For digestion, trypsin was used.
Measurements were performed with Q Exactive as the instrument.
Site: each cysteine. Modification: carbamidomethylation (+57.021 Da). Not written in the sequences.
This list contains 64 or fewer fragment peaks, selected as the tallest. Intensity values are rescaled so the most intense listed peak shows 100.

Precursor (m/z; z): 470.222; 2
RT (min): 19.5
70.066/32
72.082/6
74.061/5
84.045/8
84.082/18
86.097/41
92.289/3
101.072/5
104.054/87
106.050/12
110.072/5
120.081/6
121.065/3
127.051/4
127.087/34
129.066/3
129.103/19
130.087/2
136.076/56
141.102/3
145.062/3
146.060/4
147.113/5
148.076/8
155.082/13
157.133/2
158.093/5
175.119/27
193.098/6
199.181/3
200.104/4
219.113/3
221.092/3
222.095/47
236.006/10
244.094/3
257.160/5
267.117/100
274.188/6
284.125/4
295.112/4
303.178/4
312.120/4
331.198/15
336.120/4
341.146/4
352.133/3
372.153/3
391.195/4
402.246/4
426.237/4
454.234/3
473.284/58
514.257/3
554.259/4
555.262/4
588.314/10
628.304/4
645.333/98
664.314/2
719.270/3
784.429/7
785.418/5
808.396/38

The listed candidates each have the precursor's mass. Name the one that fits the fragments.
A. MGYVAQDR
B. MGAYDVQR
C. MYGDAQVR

Answer: C
Looking at matched b and y ions, we get 4 for A, 4 for B and 9 for C.

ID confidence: confident
Peak labels: y1 175.119; y2 274.188; y3 402.246; y4 473.284; y5 588.314; y6 645.333; y7 808.396; b2 295.112; b3 352.133; y1-17 158.093; y2-17 257.160; y6-17 628.304; a2 267.117; internal-YG-28 193.098; internal-AQ 200.104; internal-YG 221.092; internal-GDA 244.094; internal-YGD 336.120; internal-GDAQ 372.153; imm(V) 72.082; imm(Q-17) 84.045; imm(Q) 101.072; imm(M) 104.054; imm(Y) 136.076